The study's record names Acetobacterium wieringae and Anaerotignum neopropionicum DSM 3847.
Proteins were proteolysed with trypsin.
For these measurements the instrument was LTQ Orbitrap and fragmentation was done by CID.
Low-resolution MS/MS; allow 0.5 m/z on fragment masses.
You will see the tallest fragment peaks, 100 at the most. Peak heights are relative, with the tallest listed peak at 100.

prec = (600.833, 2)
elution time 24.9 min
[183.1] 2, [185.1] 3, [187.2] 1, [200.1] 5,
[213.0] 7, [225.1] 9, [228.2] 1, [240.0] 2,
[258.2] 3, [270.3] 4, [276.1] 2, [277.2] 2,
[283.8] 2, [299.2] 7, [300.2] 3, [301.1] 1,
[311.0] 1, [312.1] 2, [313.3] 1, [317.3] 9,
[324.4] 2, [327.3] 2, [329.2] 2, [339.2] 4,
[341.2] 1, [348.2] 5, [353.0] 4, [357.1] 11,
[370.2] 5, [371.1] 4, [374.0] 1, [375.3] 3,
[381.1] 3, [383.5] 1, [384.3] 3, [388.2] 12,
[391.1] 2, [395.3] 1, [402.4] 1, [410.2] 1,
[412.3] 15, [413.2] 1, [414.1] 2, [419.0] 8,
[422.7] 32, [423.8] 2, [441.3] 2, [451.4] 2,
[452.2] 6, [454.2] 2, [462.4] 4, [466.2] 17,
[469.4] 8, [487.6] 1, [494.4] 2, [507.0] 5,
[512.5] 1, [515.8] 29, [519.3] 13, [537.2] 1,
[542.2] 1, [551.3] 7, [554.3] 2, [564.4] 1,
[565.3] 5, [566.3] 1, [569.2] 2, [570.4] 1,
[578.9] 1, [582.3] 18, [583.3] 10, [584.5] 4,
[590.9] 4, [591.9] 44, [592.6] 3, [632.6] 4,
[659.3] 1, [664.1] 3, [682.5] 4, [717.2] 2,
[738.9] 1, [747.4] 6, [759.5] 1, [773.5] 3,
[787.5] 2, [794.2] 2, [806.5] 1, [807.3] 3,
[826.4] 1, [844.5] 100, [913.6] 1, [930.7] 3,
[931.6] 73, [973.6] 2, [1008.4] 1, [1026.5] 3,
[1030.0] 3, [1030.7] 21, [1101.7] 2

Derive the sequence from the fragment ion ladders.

Converting the precursor at m/z 600.833 (2+) to neutral mass gives 1199.651 Da.

In the y series, reading runs from the C-terminus and begins at water plus a proton (19.018):
y? 375.3: +356.3 = residues left unassigned
y? 462.4: +87.1 = S
y? 519.3: +56.9 = G
y? 632.6: +113.3 = L/I
y? 844.5: +211.9 = tentatively D + P, or L/I + V, order unknown
y? 931.6: +87.1 = S
y? 1030.7: +99.1 = V
y? 1101.7: +71.0 = A
Step from the final y ion to the whole peptide (MH+): 99.0 = V

With a proton (1.007) as the starting point, the b ladder from the N-terminus reads:
b? 270.3: +269.3 = tentatively L/I + R, order unknown
b? 454.2: +183.9 = tentatively A + L/I, or P + S, order unknown
b? 682.5: +228.3 = tentatively D + L/I, or E + V, or M + P, or N + N, order unknown
b? 1026.5: +344.0 = residues left unassigned
Last b -> MH+ - H2O (whole peptide): 156.1 = R

Given the precursor mass, the b ion at 454.2 and the y ion at 844.5 break bonds that are 97.0 apart: P
Given the precursor mass, the b ion at 454.2 and the y ion at 632.6 break bonds that are 114.9 apart: D
Given the precursor mass, the b ion at 1026.5 and the y ion at 375.3 break bonds that are 200.1 apart: tentatively A + E, or L/I + S, or T + V, order unknown

What the steps support is VAVSPDLGS[gap 200.1]R; they leave the rest open. L stands for leucine or isoleucine, which have the same mass.

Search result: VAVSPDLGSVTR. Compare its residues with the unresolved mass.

VT weighs 200.116, for the gap of 200.1.
Calculated mass 1199.651 Da; observed 1199.651 Da.

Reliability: 99%
Explained peaks:
844.5,y8
931.6,y9
591.9,precursor-H2O²⁺
422.7,y8²⁺
515.8,y10²⁺
1030.7,y10
466.2,y9²⁺
519.3,y5
339.2,b4-H2O
632.6,y6
462.4,y4
682.5,b7
270.3,b3
1026.5,b11
375.3,y3
258.2,y2-H2O
1101.7,y11
454.2,b5